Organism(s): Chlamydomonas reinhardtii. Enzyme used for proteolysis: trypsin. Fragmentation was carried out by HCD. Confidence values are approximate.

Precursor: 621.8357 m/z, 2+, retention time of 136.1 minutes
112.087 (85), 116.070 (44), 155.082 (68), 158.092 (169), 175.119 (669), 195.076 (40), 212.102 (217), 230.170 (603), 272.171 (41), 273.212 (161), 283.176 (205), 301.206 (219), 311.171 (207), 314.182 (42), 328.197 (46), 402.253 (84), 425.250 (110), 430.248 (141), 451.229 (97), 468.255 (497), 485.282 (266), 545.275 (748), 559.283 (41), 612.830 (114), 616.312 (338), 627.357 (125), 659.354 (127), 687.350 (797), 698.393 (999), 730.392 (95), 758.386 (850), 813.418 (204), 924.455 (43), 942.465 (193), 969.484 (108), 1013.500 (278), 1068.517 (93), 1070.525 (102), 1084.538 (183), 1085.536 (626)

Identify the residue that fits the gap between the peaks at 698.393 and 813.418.
The two peaks differ by 115.025; this matches aspartate (D), residue mass 115.027.

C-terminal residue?
Arginine, R.

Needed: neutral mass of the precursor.
Taking the proton mass 1.00728 off the m/z and then multiplying by 2 gives 1241.657 Da.

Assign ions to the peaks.
immonium R-NH3 112.087
internal PG 155.082
y1-NH3 158.092
y1 175.119
internal PGG 212.102
whole tag 230.170
a1 273.212
b1 301.206
internal AAAP 311.171
y7++ 314.182
a2 402.253
b2 430.248
y5-NH3 468.255
y5 485.282
b3 545.275
prec-H2O++ 612.830
b4 616.312
y7 627.357
a5 659.354
b5 687.350
y8 698.393
a6 730.392
b6 758.386
y9 813.418
y10-H2O 924.455
y10 942.465
b9 969.484

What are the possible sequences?
[TMT6plex]-AEDAAAPGGVR 0.99

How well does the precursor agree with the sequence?
From the calculated m/z, 621.8356, an error of +0.1 ppm follows.